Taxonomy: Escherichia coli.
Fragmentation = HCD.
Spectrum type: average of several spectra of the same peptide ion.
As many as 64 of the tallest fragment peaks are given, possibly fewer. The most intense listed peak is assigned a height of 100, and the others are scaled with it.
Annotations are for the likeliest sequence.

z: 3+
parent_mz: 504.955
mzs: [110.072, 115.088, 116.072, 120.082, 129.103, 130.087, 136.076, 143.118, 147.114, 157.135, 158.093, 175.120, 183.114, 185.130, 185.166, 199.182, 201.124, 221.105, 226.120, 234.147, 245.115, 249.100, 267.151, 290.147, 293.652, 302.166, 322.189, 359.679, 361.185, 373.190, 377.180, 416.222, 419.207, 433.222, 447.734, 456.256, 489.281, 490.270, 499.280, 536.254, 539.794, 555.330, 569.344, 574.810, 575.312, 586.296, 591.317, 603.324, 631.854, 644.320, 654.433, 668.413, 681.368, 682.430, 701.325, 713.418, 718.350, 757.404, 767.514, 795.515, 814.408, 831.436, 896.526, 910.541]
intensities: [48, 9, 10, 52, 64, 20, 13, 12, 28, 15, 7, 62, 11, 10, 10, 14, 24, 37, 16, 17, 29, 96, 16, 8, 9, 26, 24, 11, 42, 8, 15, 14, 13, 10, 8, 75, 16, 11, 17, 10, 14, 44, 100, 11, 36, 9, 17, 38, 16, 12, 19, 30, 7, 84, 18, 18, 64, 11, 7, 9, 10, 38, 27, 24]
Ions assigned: y1 +R = 175.120; y2 +D = 290.147; y3 +A = 361.185; y4 +K = 489.281; y5 +N = 603.324; y5++ = 302.166; y6 +D = 718.350; y6++ = 359.679; y7 +L = 831.436; y7++ = 416.222; b4 = 456.256; b5 +L = 569.344; b6 +L = 682.430; b7 +L = 795.515; b8 +D = 910.541; y1-NH3 = 158.093; y5-NH3 = 586.296; y5-NH3++ = 293.652; y6-NH3 = 701.325; y7-NH3 = 814.408; a6 = 654.433; a7 = 767.514; p-NH3+++ = 499.280; int LA-CO = 157.135; int LA = 185.130
First choice: RLADLLLDNKADR - 0.99
Share of listed intensity explained: 46%; Protein: Multiphosphoryl transfer protein (fruB, P69811); Protein positions: 250-262; Organism: Escherichia coli